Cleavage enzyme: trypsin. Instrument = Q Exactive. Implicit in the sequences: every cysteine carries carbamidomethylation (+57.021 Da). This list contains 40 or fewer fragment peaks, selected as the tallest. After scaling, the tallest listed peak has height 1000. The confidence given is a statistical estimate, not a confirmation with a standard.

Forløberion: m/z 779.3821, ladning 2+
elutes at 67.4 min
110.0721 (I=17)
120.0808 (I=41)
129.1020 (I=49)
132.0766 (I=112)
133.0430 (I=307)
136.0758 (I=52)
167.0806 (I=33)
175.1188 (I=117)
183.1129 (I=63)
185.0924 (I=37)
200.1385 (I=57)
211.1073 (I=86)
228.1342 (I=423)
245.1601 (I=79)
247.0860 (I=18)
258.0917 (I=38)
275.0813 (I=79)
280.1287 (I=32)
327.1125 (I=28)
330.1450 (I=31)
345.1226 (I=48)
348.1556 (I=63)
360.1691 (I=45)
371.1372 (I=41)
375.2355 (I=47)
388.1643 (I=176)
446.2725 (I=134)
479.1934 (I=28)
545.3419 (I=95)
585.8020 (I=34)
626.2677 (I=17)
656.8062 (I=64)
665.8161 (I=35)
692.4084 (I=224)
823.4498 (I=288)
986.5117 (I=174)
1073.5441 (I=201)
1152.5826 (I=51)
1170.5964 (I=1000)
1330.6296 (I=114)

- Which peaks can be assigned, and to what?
  y1 +R: 175.12
y3 +TV: 375.24
y4 +A: 446.27
y5 +V: 545.34
y6 +F: 692.41
y7 +M: 823.45
y8 +Y: 986.51
y9 +S: 1073.54
y10 +P: 1170.60
y10++: 585.80
y11 +C: 1330.63
y11++: 665.82
b2 +IN: 228.13
b3 +C: 388.16
y10-H2O: 1152.58
y11-H2O++: 656.81
b2-NH3: 211.11
b3-NH3: 371.14
a2: 200.14
a3: 360.17
internal PS-H2O: 167.08
internal PS: 185.09
internal NC-CO: 247.09
internal CP: 258.09
internal NC: 275.08
internal CPS-H2O: 327.11
internal PSY-H2O: 330.15
internal CPS: 345.12
internal PSY: 348.16
internal PSYM: 479.19
internal PSYMF: 626.27
F immonium: 120.08
C(cam) immonium: 133.04
Y immonium: 136.08

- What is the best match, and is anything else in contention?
  INCPSYMFVATVR - 99%

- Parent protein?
  Dermatopontin (DPMN_014567, A0A9D4N9X5), residues 30 to 42.

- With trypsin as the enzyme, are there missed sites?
  None were missed.

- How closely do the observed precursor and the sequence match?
  The deviation from the calculated m/z of 779.3813 is +1.1 ppm.